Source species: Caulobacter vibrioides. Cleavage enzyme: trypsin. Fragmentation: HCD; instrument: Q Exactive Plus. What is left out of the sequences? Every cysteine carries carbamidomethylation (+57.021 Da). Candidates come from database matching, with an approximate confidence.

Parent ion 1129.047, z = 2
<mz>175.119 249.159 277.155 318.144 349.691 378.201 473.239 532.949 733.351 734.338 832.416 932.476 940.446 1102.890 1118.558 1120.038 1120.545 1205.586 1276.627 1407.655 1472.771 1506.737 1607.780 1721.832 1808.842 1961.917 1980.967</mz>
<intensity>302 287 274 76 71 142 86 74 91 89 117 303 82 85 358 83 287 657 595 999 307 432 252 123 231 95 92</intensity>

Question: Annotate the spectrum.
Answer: {"175.12": "y1", "249.16": "a2", "277.16": "b2", "378.20": "b3", "733.35": "b7-H2O", "734.34": "b7-NH3", "832.42": "b8-H2O", "932.48": "y8", "940.45": "y17^2+", "1118.56": "y9", "1120.04": "precursor-H2O^2+", "1120.55": "precursor-NH3^2+", "1205.59": "y10", "1276.63": "y11", "1407.66": "y12", "1506.74": "y13", "1607.78": "y14", "1721.83": "y15", "1808.84": "y16"}

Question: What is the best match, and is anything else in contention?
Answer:
- IYTASNTVMASWTENGEVKR (99%)

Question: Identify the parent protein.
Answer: DUF4198 domain-containing protein (CCNA_03157, A0A0H3CE32), residues 107 to 126.